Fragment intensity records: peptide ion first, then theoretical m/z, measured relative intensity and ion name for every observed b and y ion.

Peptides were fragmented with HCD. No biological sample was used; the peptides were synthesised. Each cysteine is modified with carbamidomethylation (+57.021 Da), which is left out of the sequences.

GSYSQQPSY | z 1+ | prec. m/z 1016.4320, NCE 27
1. '182.081': 39 = y(1)
2. '269.113': 453 = y(2)
3. '308.124': 133 = b(3)
4. '366.166': 999 = y(3)
5. '395.156': 372 = b(4)
6. '494.225': 378 = y(4)
7. '523.215': 573 = b(5)
8. '622.283': 49 = y(5)
9. '651.273': 990 = b(6)
10. '709.315': 26 = y(6)
11. '748.326': 99 = b(7)
12. '835.358': 77 = b(8)
13. '872.378': 35 = y(7)

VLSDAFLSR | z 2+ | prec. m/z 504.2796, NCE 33
1. '175.119': 80 = y(1)
2. '213.160': 148 = b(2)
3. '262.151': 29 = y(2)
4. '300.192': 13 = b(3)
5. '375.235': 54 = y(3)
6. '522.303': 90 = y(4)
7. '593.341': 295 = y(5)
8. '708.367': 136 = y(6)
9. '795.400': 999 = y(7)
10. '908.484': 166 = y(8)

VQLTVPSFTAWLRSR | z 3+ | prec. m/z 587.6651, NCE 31
1. '175.119': 26 = y(1)
2. '228.134': 319 = b(2)
3. '262.151': 5 = y(2)
4. '341.218': 38 = b(3)
5. '442.266': 10 = b(4)
6. '518.788': 5 = y(8)(2+)
7. '562.304': 13 = y(9)(2+)
8. '610.830': 519 = y(10)(2+)
9. '660.365': 138 = y(11)(2+)
10. '710.888': 463 = y(12)(2+)
11. '717.415': 12 = y(5)
12. '767.430': 999 = y(13)(2+)
13. '831.460': 37 = y(14)(2+)
14. '872.488': 6 = b(8)
15. '889.500': 7 = y(7)
16. '973.535': 6 = b(9)
17. '1036.569': 5 = y(8)
18. '1123.601': 5 = y(9)
19. '1220.653': 14 = y(10)

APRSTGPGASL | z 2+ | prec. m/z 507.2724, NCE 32
1. '132.102': 269 = y(1)
2. '169.097': 10 = b(2)
3. '219.134': 835 = y(2)
4. '290.171': 38 = y(3)
5. '325.198': 36 = b(3)
6. '334.180': 42 = b(7)(2+)
7. '362.690': 471 = b(8)(2+)
8. '398.209': 337 = b(9)(2+)
9. '412.230': 23 = b(4)
10. '441.725': 189 = b(10)(2+)
11. '444.245': 80 = y(5)
12. '501.267': 27 = y(6)
13. '513.278': 75 = b(5)
14. '570.299': 321 = b(6)
15. '667.352': 17 = b(7)
16. '724.374': 607 = b(8)
17. '795.411': 999 = b(9)
18. '845.448': 39 = y(9)
19. '882.443': 245 = b(10)
20. '942.500': 12 = y(10)